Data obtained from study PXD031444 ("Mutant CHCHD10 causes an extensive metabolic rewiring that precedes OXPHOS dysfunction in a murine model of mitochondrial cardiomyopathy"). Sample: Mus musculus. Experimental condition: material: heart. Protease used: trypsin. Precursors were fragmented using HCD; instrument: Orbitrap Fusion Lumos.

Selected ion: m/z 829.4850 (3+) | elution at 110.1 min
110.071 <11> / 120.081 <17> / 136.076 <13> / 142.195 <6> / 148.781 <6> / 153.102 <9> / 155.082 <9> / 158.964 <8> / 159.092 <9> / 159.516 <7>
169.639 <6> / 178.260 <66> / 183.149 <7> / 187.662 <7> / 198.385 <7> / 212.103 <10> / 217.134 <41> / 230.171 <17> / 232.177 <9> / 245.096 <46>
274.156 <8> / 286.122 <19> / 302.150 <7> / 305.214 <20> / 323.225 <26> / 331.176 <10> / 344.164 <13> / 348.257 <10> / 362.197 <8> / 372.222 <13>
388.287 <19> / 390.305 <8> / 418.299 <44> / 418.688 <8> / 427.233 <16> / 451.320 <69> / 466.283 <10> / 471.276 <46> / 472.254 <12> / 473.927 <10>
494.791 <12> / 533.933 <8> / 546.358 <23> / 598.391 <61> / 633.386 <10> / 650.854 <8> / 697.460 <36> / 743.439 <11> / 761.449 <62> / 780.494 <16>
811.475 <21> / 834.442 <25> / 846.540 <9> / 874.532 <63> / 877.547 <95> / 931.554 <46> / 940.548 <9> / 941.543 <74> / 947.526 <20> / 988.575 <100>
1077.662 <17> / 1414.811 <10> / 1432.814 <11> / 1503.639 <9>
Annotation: 120.08: immonium F | 155.08: internal GP | 212.10: internal GGP | 245.10: internal PM(+15.99) | 302.15: internal GPF | 305.21: tag ion | 344.16: internal PM(+15.99)V | 390.31: a1 | 418.30: b1 | 451.32: y1 | 471.28: y5 2+ | 546.36: b2 | 598.39: y2 | 633.39: b3 | 697.46: y3 | 743.44: b4-H2O | 761.45: b4 | 780.49: y4-CH4SO | 846.54: a5 | 874.53: b5 | 877.55: y5-CH4SO | 931.55: b6 | 941.54: y5 | 988.58: b7 | 1077.66: y7-CH4SO | 1414.81: b11-H2O | 1432.81: b11
Best hit: (+304.21)-IQSQIGGPFLSLPM(+15.99)VFK(+304.21) (confidence 99%)
PTMs: a TMTpro tag on the N-terminus, oxidation on M14 and a TMTpro tag on K17
Chemical formula: C104[13C]14H190N22[15N]4O29S
Share of listed intensity explained: 65%
Backbone bonds with an ion: 12 of 16
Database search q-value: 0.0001
Protein match: Mitochondrial nicotinamide adenine dinucleotide transporter SLC25A51 (Slc25a51, Q5HZI9)
Protein positions: 240-256
Organism: Mus musculus